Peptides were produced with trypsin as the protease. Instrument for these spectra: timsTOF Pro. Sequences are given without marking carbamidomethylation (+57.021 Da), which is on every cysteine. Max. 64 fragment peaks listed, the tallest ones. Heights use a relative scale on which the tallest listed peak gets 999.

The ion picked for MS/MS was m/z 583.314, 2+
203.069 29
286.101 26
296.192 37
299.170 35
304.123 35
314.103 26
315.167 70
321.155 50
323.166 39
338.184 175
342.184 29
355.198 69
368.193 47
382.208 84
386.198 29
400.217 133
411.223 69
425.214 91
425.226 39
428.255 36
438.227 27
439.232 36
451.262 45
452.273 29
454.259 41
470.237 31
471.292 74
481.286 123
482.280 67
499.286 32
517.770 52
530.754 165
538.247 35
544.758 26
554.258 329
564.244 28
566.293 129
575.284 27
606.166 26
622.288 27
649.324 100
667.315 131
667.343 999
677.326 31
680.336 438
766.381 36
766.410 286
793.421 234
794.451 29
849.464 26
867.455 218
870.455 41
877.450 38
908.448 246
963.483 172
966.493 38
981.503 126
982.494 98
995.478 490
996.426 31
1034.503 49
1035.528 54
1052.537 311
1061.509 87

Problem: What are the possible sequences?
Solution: LANTVIESYR
Estimated probability: 0.99

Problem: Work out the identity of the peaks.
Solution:
  338.184 y2
  425.214 y3
  554.258 y4
  667.343 y5
  766.410 y6
  867.455 y7
  981.503 y8
  1052.537 y9
  299.170 b3
  400.217 b4
  499.286 b5
  321.155 y2-17
  649.324 y5-18
  425.226 y7-18^2
  963.483 y8-18
  517.770 y9-18^2
  382.208 b4-18
  471.292 a5
  315.167 int. NTV

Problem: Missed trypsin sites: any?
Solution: No site was missed.

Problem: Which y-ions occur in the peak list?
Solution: y2, y3, y4, y5, y6, y7, y8 and y9.

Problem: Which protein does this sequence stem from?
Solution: Phosphoribosylformylglycinamidine synthase subunit PurS (purS, A0A0H3CCH0), residues 66 to 75.